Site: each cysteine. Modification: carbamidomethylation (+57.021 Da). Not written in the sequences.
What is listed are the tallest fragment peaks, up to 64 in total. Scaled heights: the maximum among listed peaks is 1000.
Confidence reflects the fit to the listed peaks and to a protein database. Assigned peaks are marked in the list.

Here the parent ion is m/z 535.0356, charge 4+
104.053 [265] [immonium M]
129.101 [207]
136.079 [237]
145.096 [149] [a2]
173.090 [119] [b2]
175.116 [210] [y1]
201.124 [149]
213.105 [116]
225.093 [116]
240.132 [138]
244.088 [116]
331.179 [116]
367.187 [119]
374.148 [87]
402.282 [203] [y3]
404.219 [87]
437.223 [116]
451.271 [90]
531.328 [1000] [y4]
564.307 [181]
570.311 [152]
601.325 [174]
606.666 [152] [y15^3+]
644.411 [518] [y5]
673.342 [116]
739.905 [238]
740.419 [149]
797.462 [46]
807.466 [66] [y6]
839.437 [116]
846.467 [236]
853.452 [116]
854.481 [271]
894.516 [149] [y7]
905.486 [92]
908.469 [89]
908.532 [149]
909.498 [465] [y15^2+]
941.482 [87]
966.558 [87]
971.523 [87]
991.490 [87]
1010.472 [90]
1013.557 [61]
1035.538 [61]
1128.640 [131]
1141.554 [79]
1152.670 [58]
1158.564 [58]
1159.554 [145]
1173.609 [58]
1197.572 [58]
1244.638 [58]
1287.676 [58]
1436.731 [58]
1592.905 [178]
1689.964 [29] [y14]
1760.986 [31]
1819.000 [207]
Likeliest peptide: ATM[Oxidation]QNLNNRLASYLEKVR
Reliability: very strong, 99%
Other candidates: nothing close
Mods: oxidation on M3
Chemical formula: C90H153N29O29S
Monoisotopic mass: 2136.1110 Da
Precursor mass error: +1.1 ppm
Matched intensity: 37%
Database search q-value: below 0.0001
Precursor neutral mass: 2136.113 Da
Order not shown by the fragments: A1-T2, N5-A11, K16-V17

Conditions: Species sampled: Cyprinus carpio. Sample conditions: material: skin mucus; treatment: Ichthyophthirius multifiliis exposure by cohabitation; time: 1 day post-exposure; group: exposed 1 day. The protease used was trypsin. Source instrument: TripleTOF 5600.